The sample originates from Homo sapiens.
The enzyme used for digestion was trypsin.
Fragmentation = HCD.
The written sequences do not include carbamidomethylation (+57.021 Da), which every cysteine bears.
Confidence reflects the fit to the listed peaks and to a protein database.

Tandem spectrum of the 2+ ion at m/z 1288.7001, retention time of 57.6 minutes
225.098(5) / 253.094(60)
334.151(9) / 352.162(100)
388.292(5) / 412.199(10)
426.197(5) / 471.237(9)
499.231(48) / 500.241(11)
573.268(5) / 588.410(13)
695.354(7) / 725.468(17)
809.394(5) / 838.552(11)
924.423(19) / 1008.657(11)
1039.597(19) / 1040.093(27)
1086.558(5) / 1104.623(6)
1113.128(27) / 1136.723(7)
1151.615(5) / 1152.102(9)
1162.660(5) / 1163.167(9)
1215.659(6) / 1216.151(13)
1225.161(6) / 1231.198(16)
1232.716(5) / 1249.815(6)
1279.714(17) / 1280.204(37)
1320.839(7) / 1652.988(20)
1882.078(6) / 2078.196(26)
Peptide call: DHVFPVNDGFQALQGIIHSILKK (confidence 99%)
Modifications: none; Formula: C119H186N32O32; Theoretical neutral mass: 2575.3911 Da; Error: -2.1 ppm; Explained intensity: 82%; Backbone bonds with an ion: 16 of 22; Protein: Anthrax toxin receptor 1 (ANTXR1, Q9H6X2); Location: 196-218; Species: Homo sapiens
Labelled peaks: 388.292 y3, 588.410 y5, 725.468 y6, 838.552 y7, 1008.657 y9, 1136.723 y10, 1320.839 y12, 1652.988 y15, 2078.196 y19, 1039.597 y19++, 1113.128 y20++, 1162.660 y21++, 1231.198 y22++, 253.094 b2, 352.162 b3, 499.231 b4, 695.354 b6, 809.394 b7, 924.423 b8, 1151.615 b21++, 1215.659 b22++, 1104.623 y20-NH3++, 334.151 b3-H2O, 1086.558 b20-NH3++, 225.098 a2, 471.237 a4, 426.197 internal PVND, 1040.093 y19++ M+1, 1163.167 y21++ M+1, 1216.151 b22++ M+1